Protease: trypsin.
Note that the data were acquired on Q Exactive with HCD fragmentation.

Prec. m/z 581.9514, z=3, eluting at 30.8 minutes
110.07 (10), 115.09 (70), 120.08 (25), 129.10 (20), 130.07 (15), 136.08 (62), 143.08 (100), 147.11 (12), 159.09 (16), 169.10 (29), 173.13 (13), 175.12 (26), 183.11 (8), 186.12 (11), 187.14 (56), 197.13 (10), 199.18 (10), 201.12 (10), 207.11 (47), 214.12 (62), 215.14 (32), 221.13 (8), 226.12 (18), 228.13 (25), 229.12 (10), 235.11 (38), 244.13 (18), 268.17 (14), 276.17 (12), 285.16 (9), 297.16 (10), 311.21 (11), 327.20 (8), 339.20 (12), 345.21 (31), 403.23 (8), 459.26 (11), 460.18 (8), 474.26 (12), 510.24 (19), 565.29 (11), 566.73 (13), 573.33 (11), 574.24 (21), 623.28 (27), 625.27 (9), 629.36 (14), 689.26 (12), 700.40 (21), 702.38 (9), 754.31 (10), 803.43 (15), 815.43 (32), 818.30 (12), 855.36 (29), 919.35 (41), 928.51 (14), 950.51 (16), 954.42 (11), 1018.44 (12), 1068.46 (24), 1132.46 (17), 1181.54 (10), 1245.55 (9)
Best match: AAAATILNVTEDHM[Oxidation]DR (high, 99%)
PTMs: oxidation on M14 | Formula: C71H118N22O27S | Calculated mass: 1742.8257 Da | Mass error: +3.8 ppm | Explained intensity: 46% | Backbone bonds with an ion: 11 of 15 | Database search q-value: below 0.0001 | Measured neutral mass: 1742.832 Da | Order not shown by the fragments: T5-I6, H13-D15
Ion assignments: 143.08 b2+, 115.09 a2+, 214.12 b3+, 919.35 y7+, 855.36 y7-CH4SO+, 623.28 y10++, 175.12 y1+, 1068.46 y9-CH4SO+, 574.24 y4+, 510.24 y4-CH4SO+, 226.12 internal-AAT-H2O, 244.13 internal-AAT, 1132.46 y9+, 566.73 y9++, 1018.44 y8+, 689.26 y5+, 818.30 y6+, 186.12 a3+, 954.42 y8-CH4SO+, 754.31 y6-CH4SO+, 1181.54 y10-CH4SO+, 110.07 imm(H), 1245.55 y10+, 625.27 y5-CH4SO+, 285.16 b4+, 460.18 y7++, 327.20 internal-LNV